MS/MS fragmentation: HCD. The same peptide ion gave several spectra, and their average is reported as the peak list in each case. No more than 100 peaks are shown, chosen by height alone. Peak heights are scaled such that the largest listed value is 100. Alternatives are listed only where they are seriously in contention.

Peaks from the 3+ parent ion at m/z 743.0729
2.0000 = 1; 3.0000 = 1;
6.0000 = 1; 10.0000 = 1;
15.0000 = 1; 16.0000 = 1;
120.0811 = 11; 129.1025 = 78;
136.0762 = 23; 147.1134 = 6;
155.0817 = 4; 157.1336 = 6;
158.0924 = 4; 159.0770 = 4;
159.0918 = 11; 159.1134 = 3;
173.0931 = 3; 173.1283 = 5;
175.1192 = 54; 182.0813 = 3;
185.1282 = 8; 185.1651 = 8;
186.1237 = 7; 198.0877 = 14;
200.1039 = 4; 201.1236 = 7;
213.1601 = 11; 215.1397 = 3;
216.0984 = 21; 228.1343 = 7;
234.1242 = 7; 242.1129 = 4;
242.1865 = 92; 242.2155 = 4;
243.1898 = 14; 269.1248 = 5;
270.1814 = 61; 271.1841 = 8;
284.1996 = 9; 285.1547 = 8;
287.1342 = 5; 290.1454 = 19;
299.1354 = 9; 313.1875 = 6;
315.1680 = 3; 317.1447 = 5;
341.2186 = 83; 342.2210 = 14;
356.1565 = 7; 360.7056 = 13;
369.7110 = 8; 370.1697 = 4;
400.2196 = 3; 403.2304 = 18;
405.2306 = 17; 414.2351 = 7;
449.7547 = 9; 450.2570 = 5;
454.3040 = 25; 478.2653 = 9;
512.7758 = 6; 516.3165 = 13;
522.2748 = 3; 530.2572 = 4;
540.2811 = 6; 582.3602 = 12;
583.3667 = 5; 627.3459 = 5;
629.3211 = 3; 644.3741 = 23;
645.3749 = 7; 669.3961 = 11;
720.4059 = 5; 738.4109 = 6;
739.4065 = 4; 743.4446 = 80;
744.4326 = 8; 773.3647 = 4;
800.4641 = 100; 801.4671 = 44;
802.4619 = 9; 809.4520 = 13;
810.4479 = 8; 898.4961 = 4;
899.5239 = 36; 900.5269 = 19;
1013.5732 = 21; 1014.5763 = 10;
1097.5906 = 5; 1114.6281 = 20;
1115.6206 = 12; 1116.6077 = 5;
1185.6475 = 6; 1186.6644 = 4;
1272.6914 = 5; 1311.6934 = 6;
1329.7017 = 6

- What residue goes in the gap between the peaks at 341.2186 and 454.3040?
  Here the gap is 113.0854, a match for leucine or isoleucine (L/I) with its residue mass of 113.0841.

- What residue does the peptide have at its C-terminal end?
  R = arginine.

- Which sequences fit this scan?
  (cam)-VLALQSSAAGSATNVGVQILDR
Est. probability: 99%

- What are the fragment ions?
    129.1025 a1
  155.0817 int AT-H2O
  157.1336 int LA-CO
  158.0924 y1-NH3
  159.0770 int SA
  173.0931 int AT
  175.1192 y1
  185.1282 int LA
  198.0877 int QS-H2O
  200.1039 int AAG
  216.0984 int QS
  228.1343 int VQ
  242.1865 a2
  243.1898 a2 13C
  269.1248 int ATN-H2O
  270.1814 b2
  271.1841 b2 13C
  285.1547 int GVQ
  287.1342 int ATN
  290.1454 y2
  313.1875 int ALQ
  315.1680 int TNV
  317.1447 int SSAA
  341.2186 b3
  342.2210 b3 13C
  400.2196 int ALQS
  403.2304 y3
  454.3040 b4
  516.3165 y4
  582.3602 b5
  583.3667 b5 13C
  627.3459 y5-NH3
  644.3741 y5
  645.3749 y5 13C
  669.3961 b6
  738.4109 b7-H2O
  739.4065 b7-H2O 13C
  800.4641 y7
  801.4671 y7 13C
  802.4619 y7 13C2
  809.4520 b8-H2O
  810.4479 b8-H2O 13C
  898.4961 b9
  899.5239 y8
  900.5269 y8 13C
  1013.5732 y9
  1014.5763 y9 13C
  1097.5906 y10-NH3
  1114.6281 y10
  1115.6206 y10 13C
  1116.6077 y10 13C2
  1185.6475 y11
  1186.6644 y11 13C
  1272.6914 y12
  1329.7017 y13

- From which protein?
  Type-1 fimbrial protein, A chain (fimA, P04128), residues 108 to 129.

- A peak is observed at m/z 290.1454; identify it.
  You are looking at y2 at m/z 290.1454, which corresponds to the last 2 residues (DR), charge 1+.

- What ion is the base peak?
  m/z 800.4641 corresponds to y7, i.e. the last 7 residues (GVQILDR), charge 1+.

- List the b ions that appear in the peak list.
  b2, b3, b4, b5, b6 and b9.